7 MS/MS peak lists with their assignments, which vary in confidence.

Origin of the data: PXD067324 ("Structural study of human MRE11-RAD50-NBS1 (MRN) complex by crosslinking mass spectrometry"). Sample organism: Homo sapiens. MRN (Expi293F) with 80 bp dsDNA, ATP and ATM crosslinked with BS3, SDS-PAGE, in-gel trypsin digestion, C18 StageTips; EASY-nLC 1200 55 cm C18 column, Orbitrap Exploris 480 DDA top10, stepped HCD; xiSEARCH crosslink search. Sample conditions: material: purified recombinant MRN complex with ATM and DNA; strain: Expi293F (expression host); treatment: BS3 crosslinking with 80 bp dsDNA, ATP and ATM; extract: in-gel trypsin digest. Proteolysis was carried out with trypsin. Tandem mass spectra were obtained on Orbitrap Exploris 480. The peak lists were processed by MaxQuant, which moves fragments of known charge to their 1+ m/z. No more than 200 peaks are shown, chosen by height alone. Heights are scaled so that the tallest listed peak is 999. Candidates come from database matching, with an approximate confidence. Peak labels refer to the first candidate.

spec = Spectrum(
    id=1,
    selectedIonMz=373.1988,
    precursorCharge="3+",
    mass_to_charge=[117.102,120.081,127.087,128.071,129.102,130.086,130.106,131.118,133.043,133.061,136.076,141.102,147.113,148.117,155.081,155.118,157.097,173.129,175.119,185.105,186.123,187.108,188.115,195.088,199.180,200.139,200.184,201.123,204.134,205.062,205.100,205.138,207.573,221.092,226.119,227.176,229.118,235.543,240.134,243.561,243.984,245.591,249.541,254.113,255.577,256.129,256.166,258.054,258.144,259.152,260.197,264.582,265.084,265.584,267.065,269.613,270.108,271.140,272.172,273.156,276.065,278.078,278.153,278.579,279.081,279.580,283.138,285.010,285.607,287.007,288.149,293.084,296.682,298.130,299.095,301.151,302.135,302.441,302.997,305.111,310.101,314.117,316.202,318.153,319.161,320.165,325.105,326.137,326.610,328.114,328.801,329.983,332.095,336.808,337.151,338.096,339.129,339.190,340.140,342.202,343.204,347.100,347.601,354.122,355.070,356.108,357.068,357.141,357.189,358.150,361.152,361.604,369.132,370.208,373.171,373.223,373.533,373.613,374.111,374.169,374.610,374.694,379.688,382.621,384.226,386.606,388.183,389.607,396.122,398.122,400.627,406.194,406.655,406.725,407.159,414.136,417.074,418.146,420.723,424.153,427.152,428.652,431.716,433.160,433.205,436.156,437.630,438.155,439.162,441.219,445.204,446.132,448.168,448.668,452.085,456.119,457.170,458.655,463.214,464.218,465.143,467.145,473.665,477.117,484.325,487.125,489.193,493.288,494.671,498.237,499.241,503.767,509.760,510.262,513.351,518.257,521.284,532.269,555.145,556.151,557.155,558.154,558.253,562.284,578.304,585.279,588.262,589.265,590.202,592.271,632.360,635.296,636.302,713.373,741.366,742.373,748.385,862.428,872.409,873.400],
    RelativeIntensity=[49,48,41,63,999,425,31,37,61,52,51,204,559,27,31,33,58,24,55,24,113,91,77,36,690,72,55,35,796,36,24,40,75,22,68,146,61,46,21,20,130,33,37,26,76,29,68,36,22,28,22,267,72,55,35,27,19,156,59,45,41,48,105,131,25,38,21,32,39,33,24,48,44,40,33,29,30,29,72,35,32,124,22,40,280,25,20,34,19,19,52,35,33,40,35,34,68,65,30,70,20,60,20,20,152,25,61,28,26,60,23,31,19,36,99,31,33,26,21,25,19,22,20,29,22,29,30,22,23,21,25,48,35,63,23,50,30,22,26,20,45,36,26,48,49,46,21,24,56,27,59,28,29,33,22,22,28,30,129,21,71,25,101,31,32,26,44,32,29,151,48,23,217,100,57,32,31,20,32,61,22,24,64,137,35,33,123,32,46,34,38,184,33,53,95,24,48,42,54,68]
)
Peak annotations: y1-H2O at 129.102, y1-NH3 at 130.086, y1-H2O iso1 at 130.106, immonium Y at 136.076, y1 at 147.113, y1 iso1 at 148.117, b2 at 256.166, y2 at 278.153, y5^2 at 318.153, b6^2 at 339.190, b3 at 370.208, b7^2 at 420.723, y7^2 at 431.716, y3 at 441.219, y4 at 498.237, y4 iso1 at 499.241, y8^2 at 509.760, y8^2 iso1 at 510.262, y5 at 635.296, y5 iso1 at 636.302, y6 at 748.385, y7 at 862.428
Proposed peptide: VK[+27.9949]NIHGYMK - 85% / another sequence or form - 15%
Monoisotopic mass: 1116.5750 Da; Backbone bonds with an ion: 8 of 8

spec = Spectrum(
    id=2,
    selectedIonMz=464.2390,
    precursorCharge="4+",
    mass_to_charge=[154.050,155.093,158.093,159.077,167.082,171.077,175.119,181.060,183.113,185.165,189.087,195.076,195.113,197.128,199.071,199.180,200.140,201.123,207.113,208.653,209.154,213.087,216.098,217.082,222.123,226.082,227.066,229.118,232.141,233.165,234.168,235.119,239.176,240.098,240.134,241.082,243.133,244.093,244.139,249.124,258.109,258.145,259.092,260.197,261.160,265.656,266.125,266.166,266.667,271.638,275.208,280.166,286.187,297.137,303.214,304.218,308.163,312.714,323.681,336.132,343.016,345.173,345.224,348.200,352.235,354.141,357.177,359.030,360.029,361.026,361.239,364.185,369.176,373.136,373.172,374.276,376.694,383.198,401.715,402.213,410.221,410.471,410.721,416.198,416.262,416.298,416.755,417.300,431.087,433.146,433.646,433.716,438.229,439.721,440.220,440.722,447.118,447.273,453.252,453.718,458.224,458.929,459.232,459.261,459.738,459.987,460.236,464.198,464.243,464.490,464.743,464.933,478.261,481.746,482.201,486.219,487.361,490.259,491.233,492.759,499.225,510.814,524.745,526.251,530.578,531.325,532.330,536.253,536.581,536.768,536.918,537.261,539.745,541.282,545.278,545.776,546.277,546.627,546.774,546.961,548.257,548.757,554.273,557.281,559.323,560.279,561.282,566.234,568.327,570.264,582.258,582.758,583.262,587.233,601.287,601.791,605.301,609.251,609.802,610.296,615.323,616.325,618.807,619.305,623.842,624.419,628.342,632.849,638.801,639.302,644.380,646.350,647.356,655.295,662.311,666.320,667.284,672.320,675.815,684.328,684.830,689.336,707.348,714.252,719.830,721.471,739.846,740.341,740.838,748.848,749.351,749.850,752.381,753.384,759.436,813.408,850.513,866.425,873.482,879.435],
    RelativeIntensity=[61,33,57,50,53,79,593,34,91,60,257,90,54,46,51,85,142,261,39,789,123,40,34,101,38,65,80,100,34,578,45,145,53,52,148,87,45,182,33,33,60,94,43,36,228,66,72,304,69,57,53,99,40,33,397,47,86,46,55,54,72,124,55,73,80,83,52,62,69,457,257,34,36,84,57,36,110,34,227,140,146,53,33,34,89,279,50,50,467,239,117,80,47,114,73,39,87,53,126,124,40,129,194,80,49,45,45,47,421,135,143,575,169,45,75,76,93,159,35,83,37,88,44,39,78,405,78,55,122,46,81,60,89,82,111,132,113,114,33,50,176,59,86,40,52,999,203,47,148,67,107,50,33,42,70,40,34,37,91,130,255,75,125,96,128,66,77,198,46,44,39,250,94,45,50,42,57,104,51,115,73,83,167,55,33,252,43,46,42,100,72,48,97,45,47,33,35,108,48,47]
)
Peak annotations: y1-NH3 at 158.093, y1 at 175.119, a2 at 189.087, b2-H2O at 199.071, y3-NH3^2 at 200.140, y3^2 at 208.653, y3^2 iso1 at 209.154, b2 at 217.082, y4^2 at 266.166, y4^2 iso1 at 266.667, y2-NH3 at 286.187, b5-NH3^2 at 297.137, y2 at 303.214, y2 iso1 at 304.218, y5^2 at 323.681, b3-H2O at 336.132, b3 at 354.141, internal ENI at 357.177, internal EEN at 373.136, y13^4 at 410.221, y13^4 iso1 at 410.471, y13^4 iso2 at 410.721, y3 at 416.298, y3 iso1 at 417.300, p-NH3^4 at 459.987, p-NH3^4 iso1 at 460.236, b4 at 482.201, internal LEEN at 486.219, b8^2 at 491.233, y8-H2O^2 at 492.759, y4 at 531.325, y4 iso1 at 532.330, b9-NH3^2 at 539.745, y13^3 at 546.627, y13^3 iso1 at 546.961, b9^2 at 548.257, b9^2 iso1 at 548.757, y9-H2O^2 at 557.281, b5 at 610.296, y5-H2O at 628.342, y5 at 646.350, y5 iso1 at 647.356, b11^2 at 662.311, b12^2 at 719.830, y6 at 759.436, y7 at 873.482
Proposed peptide: SEHQKLEENIDN[+0.9840]IKR - 99%
Monoisotopic mass: 1852.9279 Da; Backbone bonds with an ion: 11 of 14

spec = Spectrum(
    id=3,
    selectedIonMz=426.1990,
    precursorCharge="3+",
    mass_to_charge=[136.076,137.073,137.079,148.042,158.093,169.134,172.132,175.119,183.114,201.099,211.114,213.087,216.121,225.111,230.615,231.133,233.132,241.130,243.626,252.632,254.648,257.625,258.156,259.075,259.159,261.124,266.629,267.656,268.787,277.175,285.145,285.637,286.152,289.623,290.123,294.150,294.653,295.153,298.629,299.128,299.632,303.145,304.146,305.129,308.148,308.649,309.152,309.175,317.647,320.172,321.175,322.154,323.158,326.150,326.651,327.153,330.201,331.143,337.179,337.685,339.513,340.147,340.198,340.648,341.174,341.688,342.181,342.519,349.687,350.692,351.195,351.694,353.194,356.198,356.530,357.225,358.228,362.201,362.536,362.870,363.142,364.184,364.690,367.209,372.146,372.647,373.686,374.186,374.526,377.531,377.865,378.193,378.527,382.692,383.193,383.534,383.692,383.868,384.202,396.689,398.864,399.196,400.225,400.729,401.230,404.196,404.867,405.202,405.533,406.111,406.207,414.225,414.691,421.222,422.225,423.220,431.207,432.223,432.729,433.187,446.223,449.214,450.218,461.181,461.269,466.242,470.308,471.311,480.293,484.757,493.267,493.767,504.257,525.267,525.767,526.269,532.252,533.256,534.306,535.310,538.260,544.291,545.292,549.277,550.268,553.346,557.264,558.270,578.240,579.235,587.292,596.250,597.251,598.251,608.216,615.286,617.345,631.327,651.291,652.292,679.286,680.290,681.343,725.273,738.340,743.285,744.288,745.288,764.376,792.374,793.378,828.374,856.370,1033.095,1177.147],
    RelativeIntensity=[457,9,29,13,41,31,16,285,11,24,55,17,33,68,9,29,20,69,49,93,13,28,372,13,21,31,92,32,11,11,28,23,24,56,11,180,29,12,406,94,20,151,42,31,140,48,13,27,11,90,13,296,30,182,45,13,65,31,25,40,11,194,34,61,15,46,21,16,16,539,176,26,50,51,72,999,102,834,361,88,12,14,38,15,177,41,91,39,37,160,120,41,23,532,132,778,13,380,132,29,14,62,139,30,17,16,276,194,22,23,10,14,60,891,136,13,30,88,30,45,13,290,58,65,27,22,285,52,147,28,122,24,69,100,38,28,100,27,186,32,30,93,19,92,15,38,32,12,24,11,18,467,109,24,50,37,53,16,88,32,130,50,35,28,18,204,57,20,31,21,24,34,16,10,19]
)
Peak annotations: immonium Y at 136.076, immonium Y iso1 at 137.079, y1-NH3 at 158.093, y1 at 175.119, y3^2 at 211.114, b3^2 at 225.111, y2-CH4SO at 258.156, y2-CH4SO iso1 at 259.159, y4^2 at 267.656, b2-NH3 at 303.145, y2-H2O at 304.146, y2-NH3 at 305.129, b2 at 320.172, b2 iso1 at 321.175, y2 at 322.154, y2 iso1 at 323.158, y3-CH4SO at 357.225, y3-CH4SO iso1 at 358.228, b5-H2O^2 at 363.142, b5^2 at 372.146, b5^2 iso1 at 372.647, y6-CH4SO^2 at 382.692, y6-CH4SO^2 iso1 at 383.193, y6-CH4SO^2 iso2 at 383.692, y3-NH3 at 404.196, p-CH4SO^3 at 404.867, p-CH4SO^3 iso1 at 405.202, p-CH4SO^3 iso2 at 405.533, y6^2 at 414.691, y3 at 421.222, y3 iso1 at 422.225, b3-H2O at 431.207, b3 at 449.214, b3 iso1 at 450.218, y4-CH4SO at 470.308, y4-CH4SO iso1 at 471.311, y8-CH4SO^2 at 525.267, y8-CH4SO^2 iso1 at 525.767, y8-CH4SO^2 iso2 at 526.269, y4 at 534.306, y4 iso1 at 535.310, y8^2 at 557.264, b5-H2O at 725.273, b5 at 743.285, b5 iso1 at 744.288, b5 iso2 at 745.288, y6-CH4SO at 764.376, y6 at 828.374, b6 at 856.370
Proposed peptide: YREMM[+31.9898]IVM[+15.9949]R - 70% / YREM[+31.9898]MIVM[+15.9949]R - 15%
Localization is not certain.

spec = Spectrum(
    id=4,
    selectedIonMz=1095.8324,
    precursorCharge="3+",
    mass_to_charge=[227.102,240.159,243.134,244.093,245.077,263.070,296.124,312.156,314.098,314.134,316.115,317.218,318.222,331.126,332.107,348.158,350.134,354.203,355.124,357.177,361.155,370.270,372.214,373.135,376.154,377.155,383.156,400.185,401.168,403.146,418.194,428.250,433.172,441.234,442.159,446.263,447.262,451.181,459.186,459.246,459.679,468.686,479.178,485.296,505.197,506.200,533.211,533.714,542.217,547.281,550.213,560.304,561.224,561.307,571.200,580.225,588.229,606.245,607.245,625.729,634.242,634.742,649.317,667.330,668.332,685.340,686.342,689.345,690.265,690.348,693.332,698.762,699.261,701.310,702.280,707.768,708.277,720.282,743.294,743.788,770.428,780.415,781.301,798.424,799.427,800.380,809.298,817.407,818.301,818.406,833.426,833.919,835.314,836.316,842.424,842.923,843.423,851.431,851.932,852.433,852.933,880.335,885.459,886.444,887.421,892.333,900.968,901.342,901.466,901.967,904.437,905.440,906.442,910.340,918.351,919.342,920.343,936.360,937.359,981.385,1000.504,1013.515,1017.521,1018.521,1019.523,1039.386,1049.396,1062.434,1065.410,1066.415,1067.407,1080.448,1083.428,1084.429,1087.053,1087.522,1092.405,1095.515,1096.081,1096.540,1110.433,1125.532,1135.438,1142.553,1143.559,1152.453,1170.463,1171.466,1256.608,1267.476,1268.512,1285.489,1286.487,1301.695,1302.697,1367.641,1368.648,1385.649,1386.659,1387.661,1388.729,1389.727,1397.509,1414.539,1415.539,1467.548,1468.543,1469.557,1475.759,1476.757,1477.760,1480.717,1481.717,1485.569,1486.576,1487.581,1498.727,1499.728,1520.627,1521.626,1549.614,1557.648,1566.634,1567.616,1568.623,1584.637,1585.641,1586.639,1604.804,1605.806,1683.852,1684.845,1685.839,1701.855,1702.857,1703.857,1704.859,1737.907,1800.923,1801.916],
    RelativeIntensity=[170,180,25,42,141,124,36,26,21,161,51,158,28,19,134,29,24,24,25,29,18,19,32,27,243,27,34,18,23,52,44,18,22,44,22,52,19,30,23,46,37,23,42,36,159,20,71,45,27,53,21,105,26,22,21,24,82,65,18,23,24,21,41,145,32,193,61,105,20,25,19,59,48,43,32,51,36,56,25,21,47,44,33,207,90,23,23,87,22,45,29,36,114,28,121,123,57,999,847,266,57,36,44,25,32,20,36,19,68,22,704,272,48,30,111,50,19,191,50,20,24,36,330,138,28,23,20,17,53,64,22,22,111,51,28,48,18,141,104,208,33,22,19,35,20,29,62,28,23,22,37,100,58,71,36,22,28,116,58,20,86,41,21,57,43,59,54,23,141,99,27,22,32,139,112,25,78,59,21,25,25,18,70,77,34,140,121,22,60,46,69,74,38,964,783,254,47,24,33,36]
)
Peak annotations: internal PE at 227.102, internal IE at 243.134, internal S[+27.9949]Q at 244.093, internal DE at 245.077, b2 at 263.070, internal PES-H2O at 296.124, b3-CH4SO at 312.156, internal SDE-H2O at 314.098, internal PES at 314.134, internal DEA at 316.115, internal TND at 331.126, internal SDE at 332.107, a3 at 348.158, internal FSD at 350.134, internal S[+27.9949]QE-H2O at 355.124, internal IS[+27.9949]Q at 357.177, internal S[+27.9949]QE at 373.135, b3 at 376.154, b3 iso1 at 377.155, internal PESS at 401.168, internal SDEA at 403.146, internal EIGK at 428.250, internal DTFS at 451.181, internal FSDE at 479.178, b4 at 505.197, b4 iso1 at 506.200, b5-H2O at 588.229, b5 at 606.245, b5 iso1 at 607.245, b6-H2O at 702.280, b6 at 720.282, b7-NH3 at 818.301, b7 at 835.314, b7 iso1 at 836.316, y15-H2O^2 at 842.424, y15-H2O^2 iso1 at 842.923, y15-H2O^2 iso2 at 843.423, y15^2 at 851.431, y15^2 iso1 at 851.932, y15^2 iso2 at 852.433, y15^2 iso3 at 852.933, y16^2 at 900.968, y16^2 iso1 at 901.466, y16^2 iso2 at 901.967, b8-H2O at 918.351, b8-NH3 at 919.342, b8-NH3 iso1 at 920.343, b8 at 936.360, b8 iso1 at 937.359, b9-H2O at 1065.410, b9-NH3 at 1066.415, b9 at 1083.428, b9 iso1 at 1084.429, b10-H2O at 1152.453, b10 at 1170.463, b10 iso1 at 1171.466, b11-H2O at 1267.476, b11 at 1285.489, b11 iso1 at 1286.487, y11 at 1301.695, y11 iso1 at 1302.697, y12 at 1388.729, y12 iso1 at 1389.727, b12-NH3 at 1397.509, b12 at 1414.539, b12 iso1 at 1415.539, b13-H2O at 1467.548, b13-H2O iso1 at 1468.543, b13-H2O iso2 at 1469.557, y13 at 1475.759, y13 iso1 at 1476.757, y13 iso2 at 1477.760, b13 at 1485.569, b13 iso1 at 1486.576, b13 iso2 at 1487.581, b14-CH4SO at 1520.627, b14-CH4SO iso1 at 1521.626, b14-H2O at 1566.634, b14-NH3 at 1567.616, b14-NH3 iso1 at 1568.623, b14 at 1584.637, b14 iso1 at 1585.641, b14 iso2 at 1586.639, y14 at 1604.804, y14 iso1 at 1605.806, y15-H2O at 1683.852, y15-H2O iso1 at 1684.845, y15-H2O iso2 at 1685.839, y15 at 1701.855, y15 iso1 at 1702.857, y15 iso2 at 1703.857, y15 iso3 at 1704.859, y16 at 1800.923, y16 iso1 at 1801.916
Proposed peptide: M[+15.9949]DIETNDTFSDEAVPESSKIS[+27.9949]QENEIGKK - 35% / another sequence or form - 65%

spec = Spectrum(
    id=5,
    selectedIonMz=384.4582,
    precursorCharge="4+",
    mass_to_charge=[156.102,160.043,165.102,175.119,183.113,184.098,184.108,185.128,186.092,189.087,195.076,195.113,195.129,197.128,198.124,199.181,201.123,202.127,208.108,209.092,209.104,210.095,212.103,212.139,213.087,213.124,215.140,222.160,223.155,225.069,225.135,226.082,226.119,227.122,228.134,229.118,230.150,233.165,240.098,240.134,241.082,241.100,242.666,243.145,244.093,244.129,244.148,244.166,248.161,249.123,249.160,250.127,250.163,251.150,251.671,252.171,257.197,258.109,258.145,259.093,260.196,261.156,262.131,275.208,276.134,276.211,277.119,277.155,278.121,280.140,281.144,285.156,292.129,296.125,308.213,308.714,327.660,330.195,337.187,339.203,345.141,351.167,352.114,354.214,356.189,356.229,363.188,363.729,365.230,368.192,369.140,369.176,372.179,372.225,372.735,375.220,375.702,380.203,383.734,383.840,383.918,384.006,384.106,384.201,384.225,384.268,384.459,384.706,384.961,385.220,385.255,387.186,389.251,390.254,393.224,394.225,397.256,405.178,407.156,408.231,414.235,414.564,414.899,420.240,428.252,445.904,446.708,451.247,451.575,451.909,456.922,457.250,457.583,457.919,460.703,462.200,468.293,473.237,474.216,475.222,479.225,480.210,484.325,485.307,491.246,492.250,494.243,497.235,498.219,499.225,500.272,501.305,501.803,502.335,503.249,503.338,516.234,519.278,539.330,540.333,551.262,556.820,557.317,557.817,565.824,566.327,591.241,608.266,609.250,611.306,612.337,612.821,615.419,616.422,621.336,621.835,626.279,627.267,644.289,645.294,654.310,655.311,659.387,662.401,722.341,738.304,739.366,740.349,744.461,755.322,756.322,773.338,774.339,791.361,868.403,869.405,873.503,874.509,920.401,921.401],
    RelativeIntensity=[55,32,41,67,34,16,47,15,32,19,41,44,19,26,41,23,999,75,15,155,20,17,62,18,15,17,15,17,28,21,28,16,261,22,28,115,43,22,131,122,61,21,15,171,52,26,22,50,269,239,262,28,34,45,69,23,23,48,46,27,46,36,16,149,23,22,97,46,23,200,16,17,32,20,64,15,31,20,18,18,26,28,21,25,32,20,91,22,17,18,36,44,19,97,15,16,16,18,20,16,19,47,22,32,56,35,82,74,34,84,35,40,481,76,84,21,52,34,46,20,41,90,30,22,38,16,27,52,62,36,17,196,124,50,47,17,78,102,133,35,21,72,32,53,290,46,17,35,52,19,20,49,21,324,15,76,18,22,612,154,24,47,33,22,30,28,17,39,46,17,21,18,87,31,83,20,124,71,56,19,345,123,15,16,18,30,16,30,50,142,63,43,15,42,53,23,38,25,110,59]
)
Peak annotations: y3^2 at 195.129, a2 at 249.123, a2 iso1 at 250.127, y4^2 at 251.671, y4^2 iso1 at 252.171, y2-H2O at 257.197, y2 at 275.208, y2 iso1 at 276.211, b2 at 277.119, b2 iso1 at 278.121, y5^2 at 308.213, y5^2 iso1 at 308.714, internal INK at 356.229, y6-H2O^2 at 363.729, internal EKE-H2O at 369.176, internal EEL at 372.179, y3-NH3 at 372.225, y6^2 at 372.735, p-NH3^4 at 380.203, p^4 at 384.459, p^4 iso1 at 384.706, p^4 iso2 at 384.961, internal EKE at 387.186, y3 at 389.251, y3 iso1 at 390.254, b3 at 405.178, y10^3 at 420.240, y7-H2O^2 at 428.252, b7^2 at 460.703, y4-H2O at 484.325, y4-NH3 at 485.307, internal KEEL at 500.272, y8^2 at 501.305, y8^2 iso1 at 501.803, y4 at 502.335, y4 iso1 at 503.338, internal EKEE at 516.234, y9-H2O^2 at 556.820, y9-H2O^2 iso1 at 557.317, y9-H2O^2 iso2 at 557.817, y9^2 at 565.824, y9^2 iso1 at 566.327, y5 at 615.419, y5 iso1 at 616.422, y10-NH3^2 at 621.336, y10-NH3^2 iso1 at 621.835, y6 at 744.461, b6 at 791.361, y7 at 873.503, y7 iso1 at 874.509, b7 at 920.401, b7 iso1 at 921.401
Proposed peptide: FQ[+0.9840]QEKEELINKK - 85% / FQQ[+0.9840]EKEELINKK - 15%
Localization is not certain.
Monoisotopic mass: 1533.8039 Da; Backbone bonds with an ion: 9 of 11

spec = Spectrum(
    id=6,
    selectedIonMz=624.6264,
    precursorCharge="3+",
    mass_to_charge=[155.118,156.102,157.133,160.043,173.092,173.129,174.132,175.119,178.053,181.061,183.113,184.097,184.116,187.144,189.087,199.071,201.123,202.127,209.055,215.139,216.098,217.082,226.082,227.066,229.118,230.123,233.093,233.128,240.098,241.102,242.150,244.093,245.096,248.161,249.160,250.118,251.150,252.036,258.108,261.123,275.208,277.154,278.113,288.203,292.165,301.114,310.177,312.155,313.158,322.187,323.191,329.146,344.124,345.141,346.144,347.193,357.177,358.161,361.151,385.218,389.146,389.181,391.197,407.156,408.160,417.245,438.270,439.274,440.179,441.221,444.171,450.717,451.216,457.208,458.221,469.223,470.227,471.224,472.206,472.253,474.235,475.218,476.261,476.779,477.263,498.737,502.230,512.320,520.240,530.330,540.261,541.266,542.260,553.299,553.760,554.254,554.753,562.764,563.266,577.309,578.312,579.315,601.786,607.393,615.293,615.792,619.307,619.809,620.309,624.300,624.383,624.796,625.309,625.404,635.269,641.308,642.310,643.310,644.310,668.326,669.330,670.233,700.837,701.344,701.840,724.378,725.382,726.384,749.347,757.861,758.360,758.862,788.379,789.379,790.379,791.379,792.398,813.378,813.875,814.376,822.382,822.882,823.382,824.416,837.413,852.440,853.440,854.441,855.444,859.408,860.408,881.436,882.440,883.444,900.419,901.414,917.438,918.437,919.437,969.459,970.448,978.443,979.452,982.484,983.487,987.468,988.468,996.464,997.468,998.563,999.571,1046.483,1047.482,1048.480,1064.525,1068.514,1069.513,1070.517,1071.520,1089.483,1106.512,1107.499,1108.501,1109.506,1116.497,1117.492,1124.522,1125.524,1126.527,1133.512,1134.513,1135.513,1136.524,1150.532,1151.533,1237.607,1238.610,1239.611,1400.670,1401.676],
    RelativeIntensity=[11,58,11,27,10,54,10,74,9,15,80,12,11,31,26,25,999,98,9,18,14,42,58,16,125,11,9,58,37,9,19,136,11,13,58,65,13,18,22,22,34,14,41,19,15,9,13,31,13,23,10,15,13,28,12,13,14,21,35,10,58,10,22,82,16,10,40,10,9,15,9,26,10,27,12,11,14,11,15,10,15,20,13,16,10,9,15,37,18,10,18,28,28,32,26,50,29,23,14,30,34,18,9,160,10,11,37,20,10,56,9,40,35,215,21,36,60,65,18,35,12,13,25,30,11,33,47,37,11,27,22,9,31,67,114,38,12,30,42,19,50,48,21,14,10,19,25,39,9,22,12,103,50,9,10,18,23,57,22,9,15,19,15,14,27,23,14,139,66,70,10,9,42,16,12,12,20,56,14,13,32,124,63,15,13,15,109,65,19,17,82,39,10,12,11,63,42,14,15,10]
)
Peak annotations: a2 at 201.123, a2 iso1 at 202.127, internal EN-CO at 216.098, internal EN-H2O at 226.082, b2 at 229.118, b2 iso1 at 230.123, internal IQ at 242.150, internal EN at 244.093, internal EN iso1 at 245.096, internal NY-CO at 250.118, y2 at 275.208, y4^2 at 277.154, internal NY at 278.113, internal YK at 292.165, internal QDG at 301.114, internal DGK[+27.9949] at 329.146, internal IEN at 357.177, b3 at 358.161, internal ENY-H2O at 389.146, internal NYI at 391.197, internal ENY at 407.156, internal ENY iso1 at 408.160, y3 at 438.270, y3 iso1 at 439.274, y7^2 at 441.221, internal DGK[+27.9949]D at 444.171, internal QDGK[+27.9949] at 457.208, b4 at 472.206, y8^2 at 498.737, internal IENY at 520.240, y4 at 553.299, y9-H2O^2 at 553.760, y9-NH3^2 at 554.254, y9-NH3^2 iso1 at 554.753, y9^2 at 562.764, y9^2 iso1 at 563.266, y10^2 at 619.307, y10^2 iso1 at 619.809, y10^2 iso2 at 620.309, b5 at 635.269, y5 at 668.326, y5 iso1 at 669.330, y11^2 at 700.837, y11^2 iso1 at 701.344, y11^2 iso2 at 701.840, y12-NH3^2 at 749.347, y12^2 at 757.861, y12^2 iso1 at 758.360, y12^2 iso2 at 758.862, y13-H2O^2 at 813.378, y13-NH3^2 at 813.875, y13-NH3^2 iso1 at 814.376, y13^2 at 822.382, y13^2 iso1 at 822.882, y13^2 iso2 at 823.382, y6 at 824.416, y7 at 881.436, y7 iso1 at 882.440, y7 iso2 at 883.444, y8 at 996.464, y8 iso1 at 997.468, y9-H2O at 1106.512, y9-NH3 at 1107.499, y9-NH3 iso1 at 1108.501, y9-NH3 iso2 at 1109.506, y9 at 1124.522, y9 iso1 at 1125.524, y9 iso2 at 1126.527, y10 at 1237.607, y10 iso1 at 1238.610, y10 iso2 at 1239.611, y11 at 1400.670, y11 iso1 at 1401.676
Proposed peptide: DIENYIQDGK[+27.9949]DDYKK - 90%
Monoisotopic mass: 1870.8585 Da; Backbone bonds with an ion: 12 of 14

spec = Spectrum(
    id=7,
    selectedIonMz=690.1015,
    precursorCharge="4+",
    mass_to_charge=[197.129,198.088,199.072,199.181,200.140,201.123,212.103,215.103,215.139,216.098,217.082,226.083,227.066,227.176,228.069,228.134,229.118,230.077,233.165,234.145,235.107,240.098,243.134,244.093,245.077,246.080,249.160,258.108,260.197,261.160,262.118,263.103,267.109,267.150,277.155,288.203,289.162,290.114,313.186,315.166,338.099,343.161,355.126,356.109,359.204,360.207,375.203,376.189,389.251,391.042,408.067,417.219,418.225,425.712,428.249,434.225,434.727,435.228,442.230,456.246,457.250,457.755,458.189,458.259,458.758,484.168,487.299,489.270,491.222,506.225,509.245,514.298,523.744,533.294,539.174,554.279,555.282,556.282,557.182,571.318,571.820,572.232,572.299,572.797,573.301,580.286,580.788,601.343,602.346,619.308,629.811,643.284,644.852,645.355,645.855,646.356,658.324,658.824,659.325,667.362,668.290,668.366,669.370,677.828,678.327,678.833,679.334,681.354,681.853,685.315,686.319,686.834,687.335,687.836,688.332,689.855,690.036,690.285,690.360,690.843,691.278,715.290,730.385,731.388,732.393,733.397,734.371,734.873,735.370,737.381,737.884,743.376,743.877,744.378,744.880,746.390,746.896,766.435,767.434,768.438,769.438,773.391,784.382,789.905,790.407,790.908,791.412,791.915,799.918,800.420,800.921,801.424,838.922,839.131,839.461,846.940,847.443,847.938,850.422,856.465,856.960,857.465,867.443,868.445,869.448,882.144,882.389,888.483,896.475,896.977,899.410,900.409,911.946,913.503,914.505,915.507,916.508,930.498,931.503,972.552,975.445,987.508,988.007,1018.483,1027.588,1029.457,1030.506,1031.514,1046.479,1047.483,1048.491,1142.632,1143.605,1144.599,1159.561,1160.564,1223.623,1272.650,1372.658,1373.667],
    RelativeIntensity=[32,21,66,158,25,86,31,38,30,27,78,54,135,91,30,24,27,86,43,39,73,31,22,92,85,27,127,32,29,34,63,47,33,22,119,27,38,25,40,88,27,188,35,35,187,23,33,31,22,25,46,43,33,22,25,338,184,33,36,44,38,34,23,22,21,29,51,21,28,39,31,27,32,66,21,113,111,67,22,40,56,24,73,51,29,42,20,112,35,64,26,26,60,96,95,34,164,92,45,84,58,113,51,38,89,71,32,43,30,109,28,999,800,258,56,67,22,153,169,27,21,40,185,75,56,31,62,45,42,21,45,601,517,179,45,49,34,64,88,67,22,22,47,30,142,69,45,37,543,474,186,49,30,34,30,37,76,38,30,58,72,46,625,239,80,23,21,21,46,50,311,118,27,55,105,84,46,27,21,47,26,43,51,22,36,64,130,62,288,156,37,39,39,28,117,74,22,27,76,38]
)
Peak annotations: no assignments
Proposed peptide: no confident match